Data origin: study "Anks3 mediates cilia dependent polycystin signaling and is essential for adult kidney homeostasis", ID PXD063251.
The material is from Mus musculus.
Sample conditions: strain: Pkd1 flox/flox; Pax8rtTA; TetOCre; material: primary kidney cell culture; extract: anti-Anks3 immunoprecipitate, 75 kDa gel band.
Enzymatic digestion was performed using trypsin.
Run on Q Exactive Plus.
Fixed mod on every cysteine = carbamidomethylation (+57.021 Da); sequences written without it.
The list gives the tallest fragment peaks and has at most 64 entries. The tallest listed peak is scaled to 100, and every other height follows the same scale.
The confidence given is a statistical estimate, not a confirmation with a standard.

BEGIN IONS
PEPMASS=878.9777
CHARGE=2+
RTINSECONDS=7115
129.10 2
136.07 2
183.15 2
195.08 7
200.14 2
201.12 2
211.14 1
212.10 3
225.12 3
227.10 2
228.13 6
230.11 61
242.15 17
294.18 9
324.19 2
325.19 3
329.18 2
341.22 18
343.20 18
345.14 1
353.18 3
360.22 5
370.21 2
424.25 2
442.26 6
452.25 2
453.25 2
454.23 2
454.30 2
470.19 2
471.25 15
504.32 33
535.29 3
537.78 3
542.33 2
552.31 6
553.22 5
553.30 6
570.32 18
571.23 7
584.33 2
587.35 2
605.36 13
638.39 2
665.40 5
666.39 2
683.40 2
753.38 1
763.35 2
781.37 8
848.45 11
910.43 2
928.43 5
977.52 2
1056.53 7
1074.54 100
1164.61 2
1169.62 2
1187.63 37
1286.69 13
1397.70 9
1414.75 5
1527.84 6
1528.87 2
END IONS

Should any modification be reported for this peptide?
The answer is no.

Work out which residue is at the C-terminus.
K (lysine).

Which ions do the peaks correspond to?
y_2 (294.18), y_4 (504.32), y_5 (605.36), y_8 (848.45), y_10 (1074.54), y_10^2+ (537.78), y_11 (1187.63), y_12 (1286.69), y_13 (1414.75), y_14 (1527.84), b_2 (230.11), b_3 (343.20), b_4 (471.25), b_5 (570.32), b_6 (683.40), y_1-18 (129.10), y_5-18 (587.35), y_10-18 (1056.53), y_11-18 (1169.62), b_2-18 (212.10), b_3-18 (325.19), b_4-18 (453.25), b_4-17 (454.23), b_5-18 (552.31), b_5-17 (553.30), b_6-18 (665.40), a_5 (542.33), int. LP-28 (183.15), int. QV-28 (200.14), int. LP (211.14), int. PE (227.10), int. QV (228.13), int. QI (242.15), int. IQV (341.22), int. GGET (345.14), int. QIQ (370.21), int. IQVL (454.30), int. PEGGE (470.19), int. PEGGET (571.23)

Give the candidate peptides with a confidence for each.
TQIQVLPEGGETPIFK
Match confidence: 99%

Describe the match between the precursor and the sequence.
The calculated value is m/z 878.9776, and the resulting error is +0.1 ppm.

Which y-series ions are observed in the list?
y2, y4, y5, y8, y10, y11, y12, y13 and y14.

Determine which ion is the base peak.
That's y_10 at m/z 1074.54, in other words the last 10 residues (PEGGETPIFK), charge 1+.